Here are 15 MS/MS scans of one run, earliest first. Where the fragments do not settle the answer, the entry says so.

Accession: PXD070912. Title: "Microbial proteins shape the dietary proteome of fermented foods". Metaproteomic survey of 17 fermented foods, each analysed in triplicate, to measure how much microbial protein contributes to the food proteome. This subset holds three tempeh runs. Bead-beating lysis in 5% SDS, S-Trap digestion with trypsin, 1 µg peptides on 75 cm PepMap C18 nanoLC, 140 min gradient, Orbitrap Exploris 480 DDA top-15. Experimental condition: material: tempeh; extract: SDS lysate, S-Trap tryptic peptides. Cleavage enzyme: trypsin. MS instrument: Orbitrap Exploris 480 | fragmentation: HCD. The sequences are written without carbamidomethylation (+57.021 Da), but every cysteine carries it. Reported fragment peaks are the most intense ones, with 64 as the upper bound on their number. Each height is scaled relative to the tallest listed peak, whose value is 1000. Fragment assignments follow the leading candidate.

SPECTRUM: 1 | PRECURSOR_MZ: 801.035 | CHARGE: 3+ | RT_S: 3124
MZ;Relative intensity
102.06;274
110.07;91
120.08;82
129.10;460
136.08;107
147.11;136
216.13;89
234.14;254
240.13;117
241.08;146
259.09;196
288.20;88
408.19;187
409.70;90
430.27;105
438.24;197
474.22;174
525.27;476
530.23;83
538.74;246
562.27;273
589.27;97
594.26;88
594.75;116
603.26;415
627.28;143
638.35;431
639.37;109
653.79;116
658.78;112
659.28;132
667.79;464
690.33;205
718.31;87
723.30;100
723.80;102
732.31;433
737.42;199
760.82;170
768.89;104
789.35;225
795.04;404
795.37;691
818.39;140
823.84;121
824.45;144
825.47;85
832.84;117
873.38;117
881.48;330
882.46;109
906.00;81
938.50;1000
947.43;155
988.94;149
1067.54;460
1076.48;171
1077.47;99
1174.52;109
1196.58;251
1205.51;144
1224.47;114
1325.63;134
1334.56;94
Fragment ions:
- 147.11: y1
- 234.14: y2
- 438.24: y4
- 525.27: y5
- 638.35: y6
- 737.42: y7
- 824.45: y8
- 881.48: y9
- 938.50: y10
- 1067.54: y11
- 1196.58: y12
- 1325.63: y13
- 988.94: y18++
- 562.27: b5
- 690.33: b6
- 818.39: b7
- 409.70: b7++
- 947.43: b8
- 474.22: b8++
- 1076.48: b9
- 538.74: b9++
- 1205.51: b10
- 603.26: b10++
- 1334.56: b11
- 667.79: b11++
- 732.31: b12++
- 760.82: b13++
- 832.84: b15++
- 129.10: y1-H2O
- 216.13: y2-H2O
- 240.13: b2-NH3
- 120.08: b2-H2O++
- 408.19: b4-NH3
- 530.23: b9-NH3++
- 594.26: b10-H2O++
- 594.75: b10-NH3++
- 658.78: b11-H2O++
- 659.28: b11-NH3++
- 723.30: b12-H2O++
- 823.84: b15-H2O++
- 873.38: b16-H2O++
- 795.04: precursor-H2O+++
- 795.37: precursor-NH3+++
- 241.08: EE-H2O internal
- 259.09: EE internal
- 102.06: Imm-E
- 110.07: Imm-H
- 723.80: b12-H2O++ M+1
Likeliest peptide: KQGQ[-17.0265]HQQEEEEEGGSVLSGFSK
Estimated confidence: about even, 45%
Alternative assignments: KQ[-17.0265]GQHQQEEEEEGGSVLSGFSK (less likely, 30%)
The fragments leave the site open.

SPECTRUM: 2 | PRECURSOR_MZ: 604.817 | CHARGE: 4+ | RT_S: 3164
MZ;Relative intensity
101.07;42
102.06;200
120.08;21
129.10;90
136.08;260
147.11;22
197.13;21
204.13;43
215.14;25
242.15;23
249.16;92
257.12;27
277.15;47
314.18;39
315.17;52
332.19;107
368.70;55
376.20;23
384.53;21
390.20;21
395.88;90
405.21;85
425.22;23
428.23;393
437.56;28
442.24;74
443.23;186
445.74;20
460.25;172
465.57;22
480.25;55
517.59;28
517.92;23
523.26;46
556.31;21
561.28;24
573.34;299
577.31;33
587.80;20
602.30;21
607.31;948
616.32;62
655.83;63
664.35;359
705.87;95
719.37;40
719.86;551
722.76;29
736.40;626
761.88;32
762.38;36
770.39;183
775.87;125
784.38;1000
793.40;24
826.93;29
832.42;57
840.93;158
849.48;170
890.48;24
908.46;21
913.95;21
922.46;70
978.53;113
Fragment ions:
- 147.11: y1
- 204.13: y2
- 332.19: y3
- 460.25: y4
- 573.34: y5
- 736.40: y6
- 368.70: y6++
- 849.48: y7
- 978.53: y8
- 607.31: b11++
- 405.21: b11+++
- 655.83: b12++
- 437.56: b12+++
- 719.86: b13++
- 480.25: b13+++
- 784.38: b14++
- 523.26: b14+++
- 840.93: b15++
- 922.46: b16++
- 129.10: y1-H2O
- 314.18: y3-H2O
- 315.17: y3-NH3
- 442.24: y4-H2O
- 443.23: y4-NH3
- 556.31: y5-NH3
- 719.37: y6-NH3
- 775.87: b14-NH3++
- 832.42: b15-NH3++
- 913.95: b16-NH3++
- 242.15: IQ internal
- 249.16: IY-CO internal
- 257.12: QQ internal
- 277.15: IY internal
- 101.07: Imm-Q
- 102.06: Imm-E
- 136.08: Imm-Y
Likeliest peptide: N[-17.0265]ALRRPSYTNGPQEIYIQQGK
Estimated confidence: less likely, 20%
Alternative assignments: NALRRPSYTN[-17.0265]GPQEIYIQQGK (less likely, 15%)
The fragments leave the site open.

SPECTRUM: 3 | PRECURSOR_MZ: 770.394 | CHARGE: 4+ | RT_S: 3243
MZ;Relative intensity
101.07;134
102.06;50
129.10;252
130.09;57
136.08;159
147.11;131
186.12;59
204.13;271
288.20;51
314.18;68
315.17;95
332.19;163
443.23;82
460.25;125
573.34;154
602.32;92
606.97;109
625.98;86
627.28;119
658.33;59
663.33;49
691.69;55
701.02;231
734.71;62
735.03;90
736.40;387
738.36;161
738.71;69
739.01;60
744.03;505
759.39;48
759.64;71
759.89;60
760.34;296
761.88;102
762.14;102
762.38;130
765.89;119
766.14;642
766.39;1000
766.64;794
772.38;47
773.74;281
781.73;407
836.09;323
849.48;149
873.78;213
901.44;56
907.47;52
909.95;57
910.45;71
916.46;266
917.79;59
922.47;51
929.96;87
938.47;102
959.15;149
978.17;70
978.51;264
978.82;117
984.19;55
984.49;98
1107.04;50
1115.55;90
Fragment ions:
- 147.11: y1
- 204.13: y2
- 332.19: y3
- 460.25: y4
- 573.34: y5
- 736.40: y6
- 849.48: y7
- 602.32: y10++
- 773.74: y20+++
- 760.34: b6
- 909.95: b15++
- 606.97: b15+++
- 938.47: b16++
- 625.98: b16+++
- 658.33: b17+++
- 701.02: b18+++
- 1115.55: b19++
- 744.03: b19+++
- 781.73: b20+++
- 836.09: b21+++
- 873.78: b22+++
- 916.46: b23+++
- 959.15: b24+++
- 129.10: y1-H2O
- 130.09: y1-NH3
- 186.12: y2-H2O
- 314.18: y3-H2O
- 315.17: y3-NH3
- 443.23: y4-NH3
- 901.44: b15-NH3++
- 929.96: b16-NH3++
- 1107.04: b19-NH3++
- 765.89: precursor-H2O++++
- 766.14: precursor-NH3++++
- 101.07: Imm-Q
- 102.06: Imm-E
- 136.08: Imm-Y
- 766.39: precursor-NH3++++ M+1
- 766.64: precursor-NH3++++ M+2
- 910.45: b15++ M+1
Likeliest peptide: CTLNRN[+0.9840]ALRRPSYTNGPQEIYIQQGK
Estimated confidence: about even, 50%
Alternative assignments: CTLN[+0.9840]RNALRRPSYTNGPQEIYIQQGK (less likely, 25%); CTLNRNALRRPSYTN[+0.9840]GPQEIYIQQGK (less likely, 25%)
The fragments leave the site open.

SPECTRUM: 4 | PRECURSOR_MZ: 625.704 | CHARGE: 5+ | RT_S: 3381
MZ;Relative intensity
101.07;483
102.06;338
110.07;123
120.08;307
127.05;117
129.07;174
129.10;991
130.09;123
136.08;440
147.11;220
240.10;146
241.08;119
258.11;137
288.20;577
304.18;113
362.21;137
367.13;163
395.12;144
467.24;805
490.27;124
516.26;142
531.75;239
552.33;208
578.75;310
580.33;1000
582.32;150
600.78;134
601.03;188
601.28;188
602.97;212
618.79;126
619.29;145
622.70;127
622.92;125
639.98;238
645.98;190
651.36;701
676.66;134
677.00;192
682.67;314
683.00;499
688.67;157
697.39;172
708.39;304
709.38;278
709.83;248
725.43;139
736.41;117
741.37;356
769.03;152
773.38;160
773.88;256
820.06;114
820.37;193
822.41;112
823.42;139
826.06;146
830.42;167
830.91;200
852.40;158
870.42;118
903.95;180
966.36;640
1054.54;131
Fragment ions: none made
Likeliest peptide: no confident match

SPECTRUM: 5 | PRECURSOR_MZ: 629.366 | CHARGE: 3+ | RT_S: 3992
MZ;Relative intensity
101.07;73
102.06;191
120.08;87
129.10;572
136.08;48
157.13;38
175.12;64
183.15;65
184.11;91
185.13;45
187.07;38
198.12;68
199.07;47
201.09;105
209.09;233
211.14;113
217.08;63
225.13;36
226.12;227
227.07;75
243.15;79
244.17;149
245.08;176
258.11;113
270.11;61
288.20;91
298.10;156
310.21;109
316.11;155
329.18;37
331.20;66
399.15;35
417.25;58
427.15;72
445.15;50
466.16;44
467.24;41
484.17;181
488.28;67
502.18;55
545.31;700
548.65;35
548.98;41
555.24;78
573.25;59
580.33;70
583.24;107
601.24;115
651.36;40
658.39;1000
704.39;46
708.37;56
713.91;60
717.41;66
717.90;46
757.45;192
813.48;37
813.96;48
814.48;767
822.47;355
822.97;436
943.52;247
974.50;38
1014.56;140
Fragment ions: none made
Likeliest peptide: not identified

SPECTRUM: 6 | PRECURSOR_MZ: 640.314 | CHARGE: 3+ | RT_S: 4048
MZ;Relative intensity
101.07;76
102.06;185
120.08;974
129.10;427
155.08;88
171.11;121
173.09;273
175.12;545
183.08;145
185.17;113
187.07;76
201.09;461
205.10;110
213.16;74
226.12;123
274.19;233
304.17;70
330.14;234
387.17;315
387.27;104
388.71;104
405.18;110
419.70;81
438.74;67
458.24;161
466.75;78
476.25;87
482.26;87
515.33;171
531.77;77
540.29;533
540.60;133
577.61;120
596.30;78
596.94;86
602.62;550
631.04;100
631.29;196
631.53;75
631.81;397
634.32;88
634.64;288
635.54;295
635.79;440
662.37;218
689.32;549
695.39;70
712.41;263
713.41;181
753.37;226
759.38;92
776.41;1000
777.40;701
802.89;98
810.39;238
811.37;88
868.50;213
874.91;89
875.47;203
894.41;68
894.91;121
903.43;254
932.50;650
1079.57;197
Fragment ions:
- 175.12: y1
- 482.26: y7++
- 596.30: y9++
- 631.81: y10++
- 689.32: y11++
- 753.37: y12++
- 810.39: y13++
- 540.60: y13+++
- 874.91: y14++
- 903.43: y15++
- 602.62: y15+++
- 171.11: b2
- 894.41: y15-H2O++
- 894.91: y15-NH3++
- 634.64: precursor-NH3+++
- 102.06: Imm-E
- 120.08: Imm-F
Likeliest peptide: IGENKDAMD[-18.0106]GWFRLER
Estimated confidence: more likely than not, 80%

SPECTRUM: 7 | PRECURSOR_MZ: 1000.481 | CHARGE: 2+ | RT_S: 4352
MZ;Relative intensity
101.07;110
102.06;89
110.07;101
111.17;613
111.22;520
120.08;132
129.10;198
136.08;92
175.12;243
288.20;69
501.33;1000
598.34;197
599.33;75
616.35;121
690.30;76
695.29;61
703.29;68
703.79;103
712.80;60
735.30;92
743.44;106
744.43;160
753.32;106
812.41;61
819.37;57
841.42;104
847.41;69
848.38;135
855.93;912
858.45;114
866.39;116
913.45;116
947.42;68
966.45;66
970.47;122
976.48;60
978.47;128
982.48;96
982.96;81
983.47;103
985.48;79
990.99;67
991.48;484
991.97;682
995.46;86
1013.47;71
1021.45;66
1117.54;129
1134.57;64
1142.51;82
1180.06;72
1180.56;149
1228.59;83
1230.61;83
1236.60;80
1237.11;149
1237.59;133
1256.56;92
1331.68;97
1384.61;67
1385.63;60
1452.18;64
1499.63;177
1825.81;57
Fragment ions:
- 175.12: y1
- 288.20: y2
- 501.33: y4
- 616.35: y5
- 744.43: y6
- 858.45: y7
- 1134.57: y9
- 812.41: y13++
- 855.93: y14++
- 913.45: y15++
- 753.32: b7
- 866.39: b8
- 1013.47: b9
- 1142.51: b10
- 1256.56: b11
- 1384.61: b12
- 1499.63: b13
- 1825.81: b16
- 599.33: y5-NH3
- 841.42: y7-NH3
- 970.47: y8-NH3
- 1117.54: y9-NH3
- 1230.61: y10-NH3
- 1331.68: y11-NH3
- 847.41: y14-NH3++
- 735.30: b7-H2O
- 848.38: b8-H2O
- 995.46: b9-H2O
- 991.48: precursor-H2O++
- 991.97: precursor-NH3++
- 101.07: Imm-Q
- 102.06: Imm-E
- 120.08: Imm-F
Likeliest peptide: SSN[+0.9840]SFQTLFENQN[+0.9840]GRIR
Estimated confidence: almost certain, 99%

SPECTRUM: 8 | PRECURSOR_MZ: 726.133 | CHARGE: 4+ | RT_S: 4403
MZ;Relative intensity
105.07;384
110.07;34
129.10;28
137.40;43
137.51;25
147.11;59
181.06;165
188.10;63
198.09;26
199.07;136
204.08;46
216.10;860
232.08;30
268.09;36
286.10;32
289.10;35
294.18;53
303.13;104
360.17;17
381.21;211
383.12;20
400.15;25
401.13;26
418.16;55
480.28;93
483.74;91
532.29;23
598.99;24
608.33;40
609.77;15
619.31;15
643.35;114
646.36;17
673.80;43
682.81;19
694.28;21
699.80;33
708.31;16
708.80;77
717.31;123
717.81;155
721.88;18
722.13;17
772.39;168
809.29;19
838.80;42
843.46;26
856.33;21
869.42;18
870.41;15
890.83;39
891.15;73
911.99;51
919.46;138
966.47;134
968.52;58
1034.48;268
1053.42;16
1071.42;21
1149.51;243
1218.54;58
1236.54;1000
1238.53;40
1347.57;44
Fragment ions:
- 532.29: y4
- 619.31: y5
- 869.42: y7
- 966.47: y8
- 483.74: y8++
- 838.80: y22+++
- 890.83: y24+++
- 232.08: b2
- 289.10: b3
- 843.46: b16++
- 911.99: b17++
- 608.33: b17+++
- 968.52: b18++
- 204.08: a2
- 721.88: precursor-NH3++++
- 110.07: Imm-H
- 722.13: precursor-NH3++++ M+1
Likeliest peptide: CAGVTVSKLTLNRN[+0.9840]GLHLPSYSPYPR
Estimated confidence: more likely than not, 75%
Alternative assignments: CAGVTVSKLTLN[+0.9840]RNGLHLPSYSPYPR (less likely, 15%)
The fragments leave the site open.

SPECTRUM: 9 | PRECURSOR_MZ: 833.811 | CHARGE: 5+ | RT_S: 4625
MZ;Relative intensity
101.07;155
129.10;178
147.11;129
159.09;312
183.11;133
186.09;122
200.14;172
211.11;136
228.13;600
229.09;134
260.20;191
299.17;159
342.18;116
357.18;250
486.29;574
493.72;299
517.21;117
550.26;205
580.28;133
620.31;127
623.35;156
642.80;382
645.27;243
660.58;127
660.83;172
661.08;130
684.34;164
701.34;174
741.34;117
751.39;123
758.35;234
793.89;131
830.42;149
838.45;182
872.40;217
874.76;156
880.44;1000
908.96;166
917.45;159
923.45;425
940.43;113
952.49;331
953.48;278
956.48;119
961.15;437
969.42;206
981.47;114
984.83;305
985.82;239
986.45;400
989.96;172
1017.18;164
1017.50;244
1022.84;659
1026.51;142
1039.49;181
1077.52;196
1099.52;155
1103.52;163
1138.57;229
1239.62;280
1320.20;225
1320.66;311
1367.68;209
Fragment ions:
- 147.11: y1
- 260.20: y2
- 486.29: y4
- 623.35: y5
- 838.45: y7
- 952.49: y8
- 1138.57: y9
- 1239.62: y10
- 620.31: y10++
- 1367.68: y11
- 684.34: y11++
- 953.48: y17++
- 880.44: y23+++
- 923.45: y24+++
- 961.15: y25+++
- 984.83: y26+++
- 1022.84: y27+++
- 228.13: b2
- 357.18: b3
- 517.21: b4
- 645.27: b5
- 758.35: b6
- 872.40: b7
- 986.45: b8
- 1099.52: b9
- 129.10: y1-H2O
- 211.11: b2-NH3
- 969.42: b8-NH3
- 200.14: a2
- 830.42: precursor-NH3^5
- 186.09: NA internal
- 229.09: NN internal
- 299.17: LNA internal
- 342.18: LNN internal
- 101.07: Imm-Q
- 159.09: Imm-W
Likeliest peptide: LNECQLNNLNALEPDHRVES[-18.0106]EGGLIQTWNSQHPELK
Estimated confidence: about even, 50%
Alternative assignments: LNECQLNNLNALEPDHRVESE[-18.0106]GGLIQTWNSQHPELK (less likely, 25%)
The fragments leave the site open.

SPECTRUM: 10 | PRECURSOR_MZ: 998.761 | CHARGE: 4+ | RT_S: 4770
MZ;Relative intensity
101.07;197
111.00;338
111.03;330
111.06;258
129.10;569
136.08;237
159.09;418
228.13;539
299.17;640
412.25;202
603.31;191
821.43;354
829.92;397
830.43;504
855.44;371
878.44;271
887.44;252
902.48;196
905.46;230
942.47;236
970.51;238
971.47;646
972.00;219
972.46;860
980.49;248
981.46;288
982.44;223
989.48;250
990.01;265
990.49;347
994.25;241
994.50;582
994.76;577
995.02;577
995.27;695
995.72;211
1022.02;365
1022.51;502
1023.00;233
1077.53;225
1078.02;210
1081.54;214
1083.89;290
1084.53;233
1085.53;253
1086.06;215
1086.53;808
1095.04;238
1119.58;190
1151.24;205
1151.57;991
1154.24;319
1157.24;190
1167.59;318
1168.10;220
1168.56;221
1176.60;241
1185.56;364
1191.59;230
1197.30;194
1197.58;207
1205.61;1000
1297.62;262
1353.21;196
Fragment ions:
- 1205.61: y11
- 603.31: y11++
- 829.92: y15++
- 1151.57: y20++
- 228.13: b2
- 299.17: b3
- 412.25: b4
- 902.48: b17++
- 1167.59: b21++
- 878.44: y16-NH3++
- 971.47: y17-NH3++
- 1086.53: y19-NH3++
- 994.25: precursor-H2O++++
- 994.50: precursor-NH3++++
- 101.07: Imm-Q
- 159.09: Imm-W
- 830.43: y15++ M+1
- 994.76: precursor-NH3++++ M+1
Likeliest peptide: LNALKPDN[-17.0265]RIESEGGLIETWNPNNKPFQCAGVALSR
Estimated confidence: less likely, 20%
Alternative assignments: LNALKPDNRIESEGGLIETWN[-17.0265]PNNKPFQCAGVALSR (less likely, 15%)
The fragments leave the site open.

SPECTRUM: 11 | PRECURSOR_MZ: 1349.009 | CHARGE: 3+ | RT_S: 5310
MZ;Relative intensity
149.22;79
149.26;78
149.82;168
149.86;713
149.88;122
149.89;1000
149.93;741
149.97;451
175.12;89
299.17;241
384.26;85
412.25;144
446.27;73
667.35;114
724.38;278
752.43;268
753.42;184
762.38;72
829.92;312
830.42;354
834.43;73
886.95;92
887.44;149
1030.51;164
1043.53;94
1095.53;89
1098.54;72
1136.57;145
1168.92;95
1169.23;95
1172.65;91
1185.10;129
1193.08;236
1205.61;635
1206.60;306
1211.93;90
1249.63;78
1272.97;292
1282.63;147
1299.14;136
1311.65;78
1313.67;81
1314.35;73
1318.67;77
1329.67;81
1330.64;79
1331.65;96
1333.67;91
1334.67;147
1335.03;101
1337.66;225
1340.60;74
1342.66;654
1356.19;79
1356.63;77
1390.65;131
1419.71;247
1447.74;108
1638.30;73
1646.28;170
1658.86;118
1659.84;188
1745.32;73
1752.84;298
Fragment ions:
- 175.12: y1
- 446.27: y4
- 1205.61: y11
- 667.35: y12++
- 1447.74: y13
- 724.38: y13++
- 1659.84: y15
- 830.42: y15++
- 887.44: y16++
- 1095.53: y19++
- 1282.63: y23++
- 1390.65: y25++
- 1752.84: y31++
- 1272.97: y34+++
- 299.17: b3
- 412.25: b4
- 752.43: b7
- 1193.08: b21++
- 1299.14: b23++
- 1638.30: y29-NH3++
- 384.26: a4
- 1342.66: precursor-H2O+++
Likeliest peptide: LNALKPDNRIESEGGFIETWNPN[+0.9840]NKPFQCAGVALSR at M+1
Estimated confidence: highly likely, 85%

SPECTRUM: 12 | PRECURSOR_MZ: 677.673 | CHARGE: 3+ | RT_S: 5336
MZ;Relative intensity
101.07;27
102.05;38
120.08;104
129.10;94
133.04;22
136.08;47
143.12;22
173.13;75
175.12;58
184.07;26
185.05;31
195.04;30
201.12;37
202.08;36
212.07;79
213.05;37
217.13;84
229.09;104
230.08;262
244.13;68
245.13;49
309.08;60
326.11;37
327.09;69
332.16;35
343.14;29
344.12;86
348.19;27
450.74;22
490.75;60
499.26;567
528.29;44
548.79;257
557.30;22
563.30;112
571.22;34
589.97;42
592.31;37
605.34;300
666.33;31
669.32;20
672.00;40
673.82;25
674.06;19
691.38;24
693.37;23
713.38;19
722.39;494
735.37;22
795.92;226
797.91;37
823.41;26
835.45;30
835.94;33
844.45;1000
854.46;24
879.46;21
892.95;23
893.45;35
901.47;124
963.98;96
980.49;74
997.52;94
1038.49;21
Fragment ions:
- 175.12: y1
- 450.74: y7++
- 997.52: y8
- 499.26: y8++
- 548.79: y9++
- 605.34: y10++
- 722.39: y12++
- 795.92: y13++
- 844.45: y14++
- 563.30: y14+++
- 901.47: y15++
- 230.08: b2
- 344.12: b3
- 980.49: y8-NH3
- 490.75: y8-NH3++
- 713.38: y12-H2O++
- 835.45: y14-H2O++
- 835.94: y14-NH3++
- 892.95: y15-NH3++
- 212.07: b2-H2O
- 213.05: b2-NH3
- 326.11: b3-H2O
- 327.09: b3-NH3
- 571.22: b5-NH3
- 202.08: a2
- 672.00: precursor-NH3+++
- 217.13: PF-CO internal
- 229.09: NN internal
- 245.13: PF internal
- 332.16: PFS internal
- 348.19: SFL internal
- 592.31: PFSFL internal
- 691.38: PFSFLV internal
- 101.07: Imm-Q
- 102.05: Imm-E
- 120.08: Imm-F
- 893.45: y15-NH3++ M+1
Likeliest peptide: N[+0.9840]NNPFSFLVPPQESQRR
Estimated confidence: about even, 55%
Alternative assignments: NN[+0.9840]NPFSFLVPPQESQRR (about even, 45%)
The fragments leave the site open.

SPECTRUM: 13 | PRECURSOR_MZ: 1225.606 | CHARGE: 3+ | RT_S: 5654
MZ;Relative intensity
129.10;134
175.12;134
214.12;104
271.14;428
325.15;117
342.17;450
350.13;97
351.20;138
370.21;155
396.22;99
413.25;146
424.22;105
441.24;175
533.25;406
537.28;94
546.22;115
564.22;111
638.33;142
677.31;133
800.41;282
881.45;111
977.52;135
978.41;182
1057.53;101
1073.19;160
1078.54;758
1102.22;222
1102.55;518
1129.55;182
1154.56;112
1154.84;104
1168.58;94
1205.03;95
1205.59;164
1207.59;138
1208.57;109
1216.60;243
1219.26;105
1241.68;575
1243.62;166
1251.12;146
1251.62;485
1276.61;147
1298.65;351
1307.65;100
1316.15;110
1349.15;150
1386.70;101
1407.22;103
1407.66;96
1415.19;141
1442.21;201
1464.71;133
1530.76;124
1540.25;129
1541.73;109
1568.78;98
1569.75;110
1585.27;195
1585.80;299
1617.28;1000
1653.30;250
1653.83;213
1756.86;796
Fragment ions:
- 175.12: y1
- 533.25: y4
- 978.41: y8
- 1129.55: y20++
- 1298.65: y23++
- 1349.15: y24++
- 1442.21: y25++
- 1540.25: y27++
- 1568.78: y28++
- 1617.28: y29++
- 214.12: b2
- 271.14: b3
- 370.21: b4
- 441.24: b5
- 977.52: b10
- 424.22: b5-NH3
- 413.25: a5
- 1219.26: precursor-H2O+++
- 342.17: NGVA internal
- 351.20: PGPV internal
- 537.28: PGPVW internal
- 638.33: PGPVWT internal
Likeliest peptide: VNGVAPGPVWTPIQPASKPAEMIQNLGCEVPM[+15.9949]NR at M+1
Estimated confidence: more likely than not, 80%
Alternative assignments: VNGVAPGPVWTPIQPASKPAEMIQNLGCEVP[+15.9949]MNR at M+1 (less likely, 10%)
The fragments leave the site open.

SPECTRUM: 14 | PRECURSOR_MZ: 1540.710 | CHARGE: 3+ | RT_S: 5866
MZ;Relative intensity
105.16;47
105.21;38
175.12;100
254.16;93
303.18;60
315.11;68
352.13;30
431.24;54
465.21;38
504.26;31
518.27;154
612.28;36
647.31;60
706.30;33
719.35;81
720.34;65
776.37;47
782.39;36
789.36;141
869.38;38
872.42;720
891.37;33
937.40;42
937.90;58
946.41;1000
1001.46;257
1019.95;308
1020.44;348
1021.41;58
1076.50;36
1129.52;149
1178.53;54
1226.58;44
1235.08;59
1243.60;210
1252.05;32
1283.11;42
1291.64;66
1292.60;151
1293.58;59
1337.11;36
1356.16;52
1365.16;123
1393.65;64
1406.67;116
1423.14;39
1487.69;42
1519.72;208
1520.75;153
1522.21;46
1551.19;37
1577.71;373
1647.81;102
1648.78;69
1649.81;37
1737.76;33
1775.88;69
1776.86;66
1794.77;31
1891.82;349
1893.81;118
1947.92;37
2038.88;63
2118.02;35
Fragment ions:
- 175.12: y1
- 303.18: y2
- 431.24: y3
- 518.27: y4
- 647.31: y5
- 872.42: y7
- 1129.52: y9
- 1292.60: y10
- 1393.65: y11
- 1577.71: y13
- 789.36: y13++
- 1737.76: y14
- 869.38: y14++
- 1794.77: y15
- 1891.82: y16
- 946.41: y16++
- 2038.88: y17
- 1019.95: y17++
- 1076.50: y18++
- 1178.53: y20++
- 1252.05: y21++
- 1337.11: y23++
- 1423.14: y25++
- 1551.19: y27++
- 254.16: b2
- 504.26: b4
- 719.35: b6
- 776.37: b7
- 1001.46: b9
- 1243.60: b11
- 1406.67: b12
- 1647.81: b14
- 1775.88: b15
- 1947.92: b17
- 2118.02: b19
- 1235.08: b22++
- 1291.64: b23++
- 1365.16: b24++
- 1522.21: b27++
- 937.40: y16-H2O++
- 937.90: y16-NH3++
- 1226.58: b11-NH3
- 1283.11: b23-NH3++
- 1356.16: b24-H2O++
- 315.11: PGC internal
- 352.13: FGM[+15.9949] internal
- 465.21: IFGM[+15.9949] internal
- 706.30: PSTYQE internal
Likeliest peptide: RPSYTNGPQEIYIQQGN[+0.9840]GIFGM[+15.9949]IFPGCPSTYQEPQESQQR
Estimated confidence: highly likely, 90%

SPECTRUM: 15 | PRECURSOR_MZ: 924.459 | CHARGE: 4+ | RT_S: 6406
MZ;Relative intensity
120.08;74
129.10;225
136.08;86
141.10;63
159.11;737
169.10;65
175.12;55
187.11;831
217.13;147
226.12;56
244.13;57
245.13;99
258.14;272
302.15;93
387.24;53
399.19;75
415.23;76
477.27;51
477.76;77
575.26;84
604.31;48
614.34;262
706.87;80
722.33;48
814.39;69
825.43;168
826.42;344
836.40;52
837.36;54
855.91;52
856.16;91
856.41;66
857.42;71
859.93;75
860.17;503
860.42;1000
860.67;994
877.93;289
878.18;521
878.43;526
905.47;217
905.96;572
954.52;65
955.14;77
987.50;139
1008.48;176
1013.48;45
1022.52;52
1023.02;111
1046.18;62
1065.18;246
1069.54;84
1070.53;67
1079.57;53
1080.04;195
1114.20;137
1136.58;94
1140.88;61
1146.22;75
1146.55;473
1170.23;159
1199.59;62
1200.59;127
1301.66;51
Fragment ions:
- 175.12: y1
- 614.34: y5
- 826.42: y7
- 954.52: y8
- 477.76: y8++
- 1069.54: y9
- 1200.59: y10
- 706.87: y12++
- 905.96: y16++
- 604.31: y16+++
- 987.50: y17++
- 1023.02: y18++
- 1080.04: y19++
- 1136.58: y20++
- 1301.66: y23++
- 955.14: y25+++
- 1008.48: y26+++
- 1046.18: y27+++
- 1065.18: y28+++
- 1114.20: y29+++
- 1146.55: y30+++
- 860.17: y30++++
- 1170.23: y31+++
- 877.93: y31++++
- 187.11: b2
- 258.14: b3
- 169.10: b2-H2O
- 814.39: b8-H2O
- 159.11: a2
- 217.13: PF-CO internal
- 244.13: N[+0.9840]K internal
- 245.13: PF internal
- 302.15: PFG internal
- 399.19: PSVD internal
- 415.23: VAPF internal
- 722.33: PFGLCF internal
- 120.08: Imm-F
- 136.08: Imm-Y
- 860.42: y30++++ M+1
- 860.67: y30++++ M+2
- 878.18: y31++++ M+1
- 878.43: y31++++ M+2
Likeliest peptide: SVAPFGLCFNSN[+0.9840]KINAYPSVDLVMDKPN[+0.9840]GPVWR
Estimated confidence: more likely than not, 65%
Alternative assignments: SVAPFGLCFN[+0.9840]SNKINAYPSVDLVMDKPN[+0.9840]GPVWR (less likely, 15%); SVAPFGLCFNSNKINAYPSVDLVMDKPN[+0.9840]GPVWR at M+1 (less likely, 15%)